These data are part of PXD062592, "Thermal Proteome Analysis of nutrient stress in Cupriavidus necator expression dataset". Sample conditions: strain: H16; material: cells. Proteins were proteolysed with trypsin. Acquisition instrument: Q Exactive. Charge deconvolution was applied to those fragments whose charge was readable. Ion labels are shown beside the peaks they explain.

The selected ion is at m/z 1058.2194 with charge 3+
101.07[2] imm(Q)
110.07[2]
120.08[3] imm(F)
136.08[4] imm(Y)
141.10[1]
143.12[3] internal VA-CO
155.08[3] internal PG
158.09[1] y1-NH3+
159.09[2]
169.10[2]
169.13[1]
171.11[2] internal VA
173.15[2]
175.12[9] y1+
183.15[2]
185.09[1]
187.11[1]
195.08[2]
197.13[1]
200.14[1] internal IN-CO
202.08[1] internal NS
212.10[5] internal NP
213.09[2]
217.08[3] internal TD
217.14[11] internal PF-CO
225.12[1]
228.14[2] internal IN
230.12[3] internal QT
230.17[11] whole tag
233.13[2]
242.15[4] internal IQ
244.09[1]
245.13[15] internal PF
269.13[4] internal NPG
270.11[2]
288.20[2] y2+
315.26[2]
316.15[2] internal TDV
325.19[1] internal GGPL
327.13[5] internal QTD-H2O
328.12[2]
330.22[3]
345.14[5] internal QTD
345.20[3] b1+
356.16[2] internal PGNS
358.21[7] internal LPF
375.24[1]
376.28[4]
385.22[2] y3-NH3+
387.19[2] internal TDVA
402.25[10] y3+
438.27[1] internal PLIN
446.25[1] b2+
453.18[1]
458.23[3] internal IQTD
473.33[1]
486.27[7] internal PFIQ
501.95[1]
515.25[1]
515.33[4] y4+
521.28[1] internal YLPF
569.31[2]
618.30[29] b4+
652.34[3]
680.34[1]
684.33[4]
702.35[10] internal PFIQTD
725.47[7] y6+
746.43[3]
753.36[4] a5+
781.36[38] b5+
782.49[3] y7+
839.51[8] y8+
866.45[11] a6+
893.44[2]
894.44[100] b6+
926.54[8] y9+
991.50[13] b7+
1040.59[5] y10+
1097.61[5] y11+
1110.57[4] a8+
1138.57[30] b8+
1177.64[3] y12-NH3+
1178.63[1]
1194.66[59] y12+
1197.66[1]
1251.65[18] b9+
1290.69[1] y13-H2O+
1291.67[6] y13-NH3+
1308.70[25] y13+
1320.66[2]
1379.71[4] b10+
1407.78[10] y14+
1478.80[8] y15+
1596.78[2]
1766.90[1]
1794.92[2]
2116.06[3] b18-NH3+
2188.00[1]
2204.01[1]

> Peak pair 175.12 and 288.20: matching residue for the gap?
That is a gap of 113.08, so it matches leucine or isoleucine (L/I) (residue mass 113.08).

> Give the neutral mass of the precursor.
Computed: 3171.636 Da. Method: (m/z − 1.00728) × 3.

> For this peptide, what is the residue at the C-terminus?
Arginine, written R.

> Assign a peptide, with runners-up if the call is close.
(+229.16)-DTGDYLPFIQTDVAVNPGNSGGPLINLR
P(correct): 99%